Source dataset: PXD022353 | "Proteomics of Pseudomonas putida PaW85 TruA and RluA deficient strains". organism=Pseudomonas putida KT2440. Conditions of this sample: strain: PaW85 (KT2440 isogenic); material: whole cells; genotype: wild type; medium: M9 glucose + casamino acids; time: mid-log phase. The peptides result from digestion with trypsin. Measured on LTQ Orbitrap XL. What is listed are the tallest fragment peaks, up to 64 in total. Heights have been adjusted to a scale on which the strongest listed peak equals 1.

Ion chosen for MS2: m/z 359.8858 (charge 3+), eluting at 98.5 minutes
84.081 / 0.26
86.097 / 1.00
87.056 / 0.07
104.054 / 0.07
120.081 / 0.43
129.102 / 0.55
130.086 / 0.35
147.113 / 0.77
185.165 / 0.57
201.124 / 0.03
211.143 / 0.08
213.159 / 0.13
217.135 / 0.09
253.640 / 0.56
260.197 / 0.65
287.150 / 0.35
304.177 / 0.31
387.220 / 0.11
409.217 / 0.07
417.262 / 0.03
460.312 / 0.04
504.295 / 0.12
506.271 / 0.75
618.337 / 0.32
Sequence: FRISNTVLK, probability 0.99
PTMs: none
Elemental formula: C49H84N14O13
Precursor mass error: +1.2 ppm
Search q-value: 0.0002
Protein match: Outer-membrane porin D (oprQ, Q88R66)
Location: 132-140
Protein's organism: Pseudomonas putida
Neutral mass: 1076.636 Da
Stretches of unproven order: F1-R2, T6-V7
Peak annotations: 86.097: imm L/I; 147.113: y1; 260.197: y2; 185.165: int. VL-CO; 129.102: y1-H2O; 120.081: imm F; 287.150: b2-NH3; 130.086: y1-NH3; 618.337: b5; 304.177: b2; 84.081: imm K-NH3; 213.159: int. VL; 504.295: b4; 87.056: imm N; 460.312: y4; 201.124: int. IS; 417.262: b3